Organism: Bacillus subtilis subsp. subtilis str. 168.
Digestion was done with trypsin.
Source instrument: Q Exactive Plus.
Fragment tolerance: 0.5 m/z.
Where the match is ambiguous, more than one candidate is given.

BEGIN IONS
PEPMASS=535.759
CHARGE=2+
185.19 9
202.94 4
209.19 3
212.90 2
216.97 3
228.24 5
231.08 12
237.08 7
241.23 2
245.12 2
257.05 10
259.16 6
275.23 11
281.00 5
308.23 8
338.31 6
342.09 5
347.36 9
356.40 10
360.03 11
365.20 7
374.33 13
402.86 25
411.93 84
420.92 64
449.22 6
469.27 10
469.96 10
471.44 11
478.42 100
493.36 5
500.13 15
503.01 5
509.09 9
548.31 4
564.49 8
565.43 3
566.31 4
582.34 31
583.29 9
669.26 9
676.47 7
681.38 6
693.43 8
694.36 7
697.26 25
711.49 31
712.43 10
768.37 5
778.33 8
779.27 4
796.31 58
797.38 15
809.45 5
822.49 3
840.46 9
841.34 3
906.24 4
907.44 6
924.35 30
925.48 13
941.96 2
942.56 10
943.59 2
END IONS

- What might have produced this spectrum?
  1) DDEEAHVKK (confidence 99%)

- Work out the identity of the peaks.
  231.08 = b2, 275.23 = y2, 342.09 = b3-H2O, 347.36 = y6-H2O(2+), 356.40 = y6(2+), 360.03 = b3, 374.33 = y3, 411.93 = y7-H2O(2+), 420.92 = y7(2+), 469.27 = y8-H2O(2+), 478.42 = y8(2+), 493.36 = y4-H2O, 582.34 = y5, 583.29 = y5 iso1, 669.26 = a6, 693.43 = y6-H2O, 697.26 = b6, 711.49 = y6, 712.43 = y6 iso1, 768.37 = a7, 778.33 = b7-H2O, 779.27 = b7-H2O iso1, 796.31 = b7, 797.38 = b7 iso1, 822.49 = y7-H2O, 840.46 = y7, 841.34 = y7 iso1, 907.44 = b8-NH3, 924.35 = b8, 925.48 = b8 iso1

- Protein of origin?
  Replication initiation factor RepA (repA, Q84BM6), residues 183 to 191.

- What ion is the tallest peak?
  Ion: y8(2+). m/z: 478.42. Corresponds to the last 8 residues (DEEAHVKK), charge 2+.